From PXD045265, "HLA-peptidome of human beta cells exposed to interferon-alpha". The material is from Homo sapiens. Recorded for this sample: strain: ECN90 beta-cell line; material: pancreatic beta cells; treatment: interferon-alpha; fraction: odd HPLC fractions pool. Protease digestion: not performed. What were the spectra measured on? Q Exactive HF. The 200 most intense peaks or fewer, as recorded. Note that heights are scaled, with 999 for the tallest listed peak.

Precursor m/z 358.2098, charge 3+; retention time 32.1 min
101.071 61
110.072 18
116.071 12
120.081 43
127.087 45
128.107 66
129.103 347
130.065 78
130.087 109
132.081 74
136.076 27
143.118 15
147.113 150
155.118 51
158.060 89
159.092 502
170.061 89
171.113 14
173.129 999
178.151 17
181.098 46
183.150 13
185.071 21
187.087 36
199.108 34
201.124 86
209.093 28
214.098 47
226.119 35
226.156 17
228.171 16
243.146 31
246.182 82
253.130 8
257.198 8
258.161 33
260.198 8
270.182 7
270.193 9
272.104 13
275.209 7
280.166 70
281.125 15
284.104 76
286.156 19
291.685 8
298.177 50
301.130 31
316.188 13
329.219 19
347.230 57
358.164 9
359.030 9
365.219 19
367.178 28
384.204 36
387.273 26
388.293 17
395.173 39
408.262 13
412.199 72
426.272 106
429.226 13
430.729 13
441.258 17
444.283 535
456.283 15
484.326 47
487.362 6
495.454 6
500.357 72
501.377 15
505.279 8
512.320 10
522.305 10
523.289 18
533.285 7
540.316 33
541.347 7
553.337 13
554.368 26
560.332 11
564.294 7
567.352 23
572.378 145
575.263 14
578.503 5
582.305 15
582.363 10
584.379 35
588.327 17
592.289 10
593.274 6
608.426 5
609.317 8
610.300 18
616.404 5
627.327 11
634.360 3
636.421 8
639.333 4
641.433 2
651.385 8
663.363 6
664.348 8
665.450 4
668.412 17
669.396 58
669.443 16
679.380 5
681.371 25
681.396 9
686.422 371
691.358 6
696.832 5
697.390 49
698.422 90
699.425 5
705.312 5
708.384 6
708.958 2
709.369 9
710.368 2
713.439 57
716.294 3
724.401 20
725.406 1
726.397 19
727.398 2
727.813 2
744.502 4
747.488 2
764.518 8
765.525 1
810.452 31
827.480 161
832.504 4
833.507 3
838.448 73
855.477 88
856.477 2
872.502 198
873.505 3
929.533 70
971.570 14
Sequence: TVWNKPTVK - 0.99
Mods: none
Precursor mass error: -0.1 ppm
Matched intensity: 63%
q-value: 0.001
Stretches of unproven order: none
Fragment assignments: y1-H2O = 129.103 | y1-NH3 = 130.087 | y1 = 147.113 | Imm-W = 159.092 | int(PT-CO) = 171.113 | a2 = 173.129 | int(PT-H2O) = 181.098 | int(PT) = 199.108 | b2 = 201.124 | int(KP) = 226.156 | y2-H2O = 228.171 | int(NK) = 243.146 | y2 = 246.182 | int(VW-CO) = 258.161 | int(PTV-H2O) = 280.166 | int(VW) = 286.156 | int(PTV) = 298.177 | int(WN) = 301.130 | y3-H2O = 329.219 | y3 = 347.230 | y4-H2O = 426.272 | int(WNK) = 429.226 | y4 = 444.283 | y5-H2O = 554.368 | y5 = 572.378 | y6-H2O = 668.412 | y6-NH3 = 669.396 | y6 = 686.422 | b6-H2O = 708.384 | b6-NH3 = 709.369 | b6-NH3 iso1 = 710.368 | b6 = 726.397 | b6 iso1 = 727.398 | y7-NH3 = 855.477 | y7-NH3 iso1 = 856.477 | y7 = 872.502 | y7 iso1 = 873.505 | y8 = 971.570
Probable co-eluting peptide: KLYGKPIRV, charge 3, m/z 358.57; its peaks: y3 = 387.273 | y4 = 484.326 | y6 = 669.443 | y7 = 832.504